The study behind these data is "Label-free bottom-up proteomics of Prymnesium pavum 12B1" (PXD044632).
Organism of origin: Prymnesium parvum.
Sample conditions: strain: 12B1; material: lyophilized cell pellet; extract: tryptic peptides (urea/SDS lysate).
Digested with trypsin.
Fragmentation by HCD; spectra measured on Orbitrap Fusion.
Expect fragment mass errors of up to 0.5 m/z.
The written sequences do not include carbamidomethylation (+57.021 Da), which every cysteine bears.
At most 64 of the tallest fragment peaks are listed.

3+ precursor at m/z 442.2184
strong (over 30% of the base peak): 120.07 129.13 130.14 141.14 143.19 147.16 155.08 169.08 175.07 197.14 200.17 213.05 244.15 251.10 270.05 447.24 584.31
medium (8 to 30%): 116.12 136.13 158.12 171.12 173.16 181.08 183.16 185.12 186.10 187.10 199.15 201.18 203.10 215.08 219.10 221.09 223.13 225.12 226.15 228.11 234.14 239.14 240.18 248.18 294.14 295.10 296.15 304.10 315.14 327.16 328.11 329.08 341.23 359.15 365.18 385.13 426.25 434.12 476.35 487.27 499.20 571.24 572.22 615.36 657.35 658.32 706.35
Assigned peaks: y1-H2O (129.13), y1 (147.16), a2 (200.17), b2 (228.11), y2 (248.18), b3 (329.08), y3 (385.13), b4 (426.25), y5 (571.24)
Ranked matches:
#1 NITPDNVADHTK, confident, 99%
Modified residues: none
Mass error: -6.4 ppm
Matched intensity: 19%
Cleavages seen: 7 of 11
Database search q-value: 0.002
From protein: Histone deacetylase (AB1Y20_019297, A0AB34JU83)
Protein positions: 79-90
Protein's organism: Prymnesium parvum
Order not shown by the fragments: N1-I2, D5-V7, A8-D9